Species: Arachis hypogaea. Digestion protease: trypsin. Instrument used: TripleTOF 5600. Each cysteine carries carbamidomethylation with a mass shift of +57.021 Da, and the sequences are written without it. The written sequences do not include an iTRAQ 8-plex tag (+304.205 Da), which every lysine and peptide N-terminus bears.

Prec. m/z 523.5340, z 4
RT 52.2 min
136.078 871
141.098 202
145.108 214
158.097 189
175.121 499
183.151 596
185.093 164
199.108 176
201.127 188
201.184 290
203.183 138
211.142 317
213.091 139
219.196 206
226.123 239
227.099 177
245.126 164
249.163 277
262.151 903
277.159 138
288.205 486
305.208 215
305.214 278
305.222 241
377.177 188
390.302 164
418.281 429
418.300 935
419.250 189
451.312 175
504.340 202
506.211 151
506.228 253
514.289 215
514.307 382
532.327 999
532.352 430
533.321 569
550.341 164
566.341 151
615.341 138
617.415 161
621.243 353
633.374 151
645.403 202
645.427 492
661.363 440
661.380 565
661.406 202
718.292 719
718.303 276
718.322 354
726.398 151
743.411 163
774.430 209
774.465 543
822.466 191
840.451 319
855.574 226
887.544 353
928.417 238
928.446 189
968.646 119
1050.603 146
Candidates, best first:
  LDQLIYIPLPDEDSR (99%)
Theoretical neutral mass: 2090.1202 Da | Precursor error: -6.4 ppm | Cleavages seen: 13 of 14 | Observed mass: 2090.107 Da
Annotated peaks: Y immonium 136.078 | y1 175.121 | y2-NH3 245.126 | y2 262.151 | intact tag 305.214 | y3 377.177 | a1 390.302 | b1 418.300 | y4 506.228 | b2 533.321 | y5 621.243 | b3 661.380 | y6 718.303 | b4 774.465 | b5 887.544 | y8 928.446 | b6 1050.603